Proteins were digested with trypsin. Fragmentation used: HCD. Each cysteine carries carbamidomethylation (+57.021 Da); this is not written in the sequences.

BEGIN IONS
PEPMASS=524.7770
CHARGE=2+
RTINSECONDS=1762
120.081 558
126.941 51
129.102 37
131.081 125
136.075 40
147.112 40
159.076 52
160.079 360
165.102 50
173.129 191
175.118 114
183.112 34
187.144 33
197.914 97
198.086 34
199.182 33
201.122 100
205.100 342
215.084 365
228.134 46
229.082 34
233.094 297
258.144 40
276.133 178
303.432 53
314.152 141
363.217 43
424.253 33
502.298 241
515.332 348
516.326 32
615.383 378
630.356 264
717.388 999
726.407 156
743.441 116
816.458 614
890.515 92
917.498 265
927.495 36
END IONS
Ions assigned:
y1 +R	175.12
y4 +NIL	515.33
y5 +D	630.36
y6 +S	717.39
y7 +V	816.46
y8 +T	917.50
b2 +MT	233.09
b2-H2O	215.08
b3-H2O	314.15
a2	205.10
int. TV-CO	173.13
int. TV-H2O	183.11
int. TV	201.12
int. NI	228.13
Leading candidate: MTVSDNILR
ID confidence: 0.99
Elemental formula: C43H77N13O15S
Calculated mass: 1047.5383 Da
Share of listed intensity explained: 58%
Bond coverage: 6 of 8
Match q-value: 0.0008
Measured neutral mass: 1047.539 Da
Order taken from the database: N6-L8